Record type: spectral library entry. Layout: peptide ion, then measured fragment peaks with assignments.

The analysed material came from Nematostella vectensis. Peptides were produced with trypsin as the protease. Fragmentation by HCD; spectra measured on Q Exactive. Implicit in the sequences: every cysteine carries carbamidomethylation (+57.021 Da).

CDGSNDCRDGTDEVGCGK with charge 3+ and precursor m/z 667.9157
139.050	14	?
147.113	10	y1
157.061	13	?
185.056	32	?
186.123	10	y2-H2O
204.134	28	y2
213.033	7	?
230.059	41	?
248.070	13	a2
259.038	13	?
276.065	43	b2
316.060	6	?
333.086	22	b3
357.086	9	?
359.029	9	?
364.165	17	y3
421.186	52	y4
440.262	10	?
520.255	29	y5
597.769	6	?
615.295	30	?
649.296	21	y6
661.911	19	precursor-H2O(3+)
677.281	61	y12(2+)
705.261	7	?
734.794	18	y13(2+)
764.323	15	y7
783.294	6	y14-NH3(2+)
791.814	31	y14(2+)
835.326	21	y15(2+)
854.839	7	y16-H2O(2+)
855.336	14	y16-NH3(2+)
855.823	8	?
863.841	100	y16(2+)
912.347	7	y17-H2O(2+)
912.849	11	y17-NH3(2+)
921.352	32	y17(2+)
955.419	6	?
1078.389	8	?
1207.439	8	?
Reliability: firm